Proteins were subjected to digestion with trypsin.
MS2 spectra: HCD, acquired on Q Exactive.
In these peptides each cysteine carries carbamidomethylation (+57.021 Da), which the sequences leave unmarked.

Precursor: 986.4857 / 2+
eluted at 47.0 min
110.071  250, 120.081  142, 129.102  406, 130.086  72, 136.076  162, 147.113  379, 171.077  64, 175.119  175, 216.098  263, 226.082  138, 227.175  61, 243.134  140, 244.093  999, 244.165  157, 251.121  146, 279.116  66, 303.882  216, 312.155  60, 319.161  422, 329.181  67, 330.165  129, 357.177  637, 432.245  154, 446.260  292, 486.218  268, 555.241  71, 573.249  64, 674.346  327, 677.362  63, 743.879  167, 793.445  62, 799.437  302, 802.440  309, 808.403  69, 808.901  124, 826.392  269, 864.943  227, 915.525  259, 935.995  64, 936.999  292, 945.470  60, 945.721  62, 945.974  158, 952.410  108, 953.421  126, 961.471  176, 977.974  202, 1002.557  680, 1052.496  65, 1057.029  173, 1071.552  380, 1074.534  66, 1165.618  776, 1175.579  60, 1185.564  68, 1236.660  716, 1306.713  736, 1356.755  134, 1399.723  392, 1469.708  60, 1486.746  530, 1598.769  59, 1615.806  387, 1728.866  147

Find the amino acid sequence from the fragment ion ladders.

Precursor (2+) at m/z 986.4857: neutral mass 1970.957 Da.

y ladder as read from the C-terminus, with water plus a proton (19.018) as the base:
y1 147.113: +128.095 = K
y3 319.161: +172.048 = a gap consistent with D + G
y4 432.245: +113.084 = L/I
y6 674.346: +242.101 = a gap consistent with N + Q
y7 802.440: +128.094 = K
y8 915.525: +113.085 = L/I
y9 1002.557: +87.032 = S
y10 1165.618: +163.061 = Y
y11 1236.660: +71.042 = A
y12 1399.723: +163.063 = Y
y13 1486.746: +87.023 = S
y14 1615.806: +129.060 = E
End of the y ladder to MH+: 356.16 = a gap (residues unknown)

From the N-terminus, the b series, with one proton (1.007) as its origin:
b2 244.093: +243.086 = a gap consistent with D + Q, or E + N, or G + W
b3 357.177: +113.084 = L/I
b4 486.218: +129.041 = E
b5 573.249: +87.031 = S

Result: <gap 243.086>LESYAYSLK<gap 242.101>L<gap 172.048>K, incomplete where a mass is shown. Mass does not tell L from I, so L stands for either.

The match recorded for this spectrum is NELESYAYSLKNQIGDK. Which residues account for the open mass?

NE weighs 243.086, for the gap of 243.086.
NQ weighs 242.102, for the gap of 242.101.
GD weighs 172.048, for the gap of 172.048.
The whole peptide comes to 1970.959 Da, against 1970.957 measured.

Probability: 0.99
Assignments:
| m/z | ion |
|---|---|
| 244.09 | b2 |
| 1165.62 | y10 |
| 1236.66 | y11 |
| 1002.56 | y9 |
| 357.18 | b3 |
| 1486.75 | y13 |
| 319.16 | y3 |
| 129.10 | y1-H2O |
| 1399.72 | y12 |
| 1615.81 | y14 |
| 147.11 | y1 |
| 674.35 | y6 |
| 802.44 | y7 |
| 486.22 | b4 |
| 216.10 | a2 |
| 915.53 | y8 |
| 864.94 | y15 2+ |
| 977.97 | p-NH3 2+ |
| 743.88 | y13 2+ |
| 136.08 | immonium Y |
| 432.25 | y4 |
| 1728.87 | y15 |
| 243.13 | internal EL |
| 226.08 | b2-H2O |
| 330.17 | internal LES |
| 953.42 | b8-H2O 13C |
| 808.90 | y14 2+ 13C |
| 952.41 | b8-H2O |
| 130.09 | y1-NH3 |
| 555.24 | b5-H2O |
| 808.40 | y14 2+ |
| 329.18 | a3 |
| 573.25 | b5 |
| 312.16 | internal LES-H2O |
| 1598.77 | y14-NH3 |